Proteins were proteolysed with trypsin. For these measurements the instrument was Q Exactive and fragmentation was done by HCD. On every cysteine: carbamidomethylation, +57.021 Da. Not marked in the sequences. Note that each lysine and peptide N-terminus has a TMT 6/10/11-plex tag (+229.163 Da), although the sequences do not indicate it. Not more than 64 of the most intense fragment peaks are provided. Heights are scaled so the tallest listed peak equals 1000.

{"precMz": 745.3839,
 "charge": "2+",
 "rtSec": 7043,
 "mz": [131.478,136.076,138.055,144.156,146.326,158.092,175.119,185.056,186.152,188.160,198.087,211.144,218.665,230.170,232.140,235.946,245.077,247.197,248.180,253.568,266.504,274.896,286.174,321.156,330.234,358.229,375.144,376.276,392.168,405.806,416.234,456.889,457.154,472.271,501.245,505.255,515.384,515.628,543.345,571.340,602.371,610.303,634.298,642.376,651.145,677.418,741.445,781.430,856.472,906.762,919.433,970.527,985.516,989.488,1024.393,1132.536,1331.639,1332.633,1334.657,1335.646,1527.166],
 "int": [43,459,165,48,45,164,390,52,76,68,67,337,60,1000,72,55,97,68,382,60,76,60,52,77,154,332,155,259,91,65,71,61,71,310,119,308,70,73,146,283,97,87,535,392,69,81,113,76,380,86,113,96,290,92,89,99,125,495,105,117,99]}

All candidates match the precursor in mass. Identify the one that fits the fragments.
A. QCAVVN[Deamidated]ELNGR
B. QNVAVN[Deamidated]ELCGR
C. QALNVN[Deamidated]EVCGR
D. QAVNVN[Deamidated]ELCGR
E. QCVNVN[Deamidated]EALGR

B: QNVAVN[Deamidated]ELCGR. b and y ions with a match: 4 for A, 14 for B, 5 for C, 11 for D and 4 for E.

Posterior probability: 0.99
What each peak is: 175.12 [y1], 232.14 [y2], 392.17 [y3], 505.26 [y4], 634.30 [y5], 919.43 [y8], 1132.54 [y10], 358.23 [b1], 472.27 [b2], 571.34 [b3], 642.38 [b4], 741.45 [b5], 856.47 [b6], 985.52 [b7], 158.09 [y1-NH3], 375.14 [y3-NH3], 330.23 [a1], 543.35 [a3], 245.08 [N[Deamidated]E internal], 230.17 [tag ion]